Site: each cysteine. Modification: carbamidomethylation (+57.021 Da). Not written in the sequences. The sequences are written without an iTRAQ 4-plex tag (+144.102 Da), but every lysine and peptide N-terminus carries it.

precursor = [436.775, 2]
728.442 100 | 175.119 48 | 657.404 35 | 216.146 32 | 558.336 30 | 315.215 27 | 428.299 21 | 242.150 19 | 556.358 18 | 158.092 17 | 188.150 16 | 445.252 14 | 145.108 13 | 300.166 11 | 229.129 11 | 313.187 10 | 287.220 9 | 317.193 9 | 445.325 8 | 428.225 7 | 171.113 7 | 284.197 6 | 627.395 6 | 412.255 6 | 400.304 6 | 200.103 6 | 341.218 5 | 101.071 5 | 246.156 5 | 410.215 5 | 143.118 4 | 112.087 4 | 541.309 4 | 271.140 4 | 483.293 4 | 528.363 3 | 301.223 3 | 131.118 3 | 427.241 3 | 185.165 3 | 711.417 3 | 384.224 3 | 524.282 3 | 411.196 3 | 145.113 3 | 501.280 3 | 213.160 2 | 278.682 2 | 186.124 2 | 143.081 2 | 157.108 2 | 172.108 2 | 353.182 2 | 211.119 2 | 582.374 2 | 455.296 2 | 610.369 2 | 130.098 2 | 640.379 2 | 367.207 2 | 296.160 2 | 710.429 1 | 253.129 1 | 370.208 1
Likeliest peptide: AVLQAAR
Match confidence: moderate
Other possibilities: AVIQAAR - very weak
I/L variants: identical fragment masses.
Observed mass: 871.535 Da
Ions assigned (first sequence):
immonium Q: 101.071
immonium R-NH3: 112.087
int AA: 143.081
intact tag: 145.108
y1-H2O: 157.108
y1-NH3: 158.092
int QA-CO: 172.108
y1: 175.119
int VL-CO: 185.165
a1: 188.150
int QA: 200.103
int VL: 213.160
b1: 216.146
y2-NH3: 229.129
int LQ: 242.150
y2: 246.156
int QAA: 271.140
a2: 287.220
y3-NH3: 300.166
int LQA: 313.187
b2: 315.215
y3: 317.193
int VLQ: 341.218
int LQAA: 384.224
a3: 400.304
int VLQA: 412.255
y4-H2O: 427.241
y4-NH3: 428.225
b3: 428.299
y4: 445.252
a4: 528.363
y5-NH3: 541.309
b4: 556.358
y5: 558.336
b5-NH3: 610.369
b5: 627.395
y6-NH3: 640.379
y6: 657.404

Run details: The sample derives from Mus musculus. Sample details: material: sperm; itraq mix: Cmtm4 knockout and wild type. The sample was digested using trypsin. The instrument used was Q Exactive.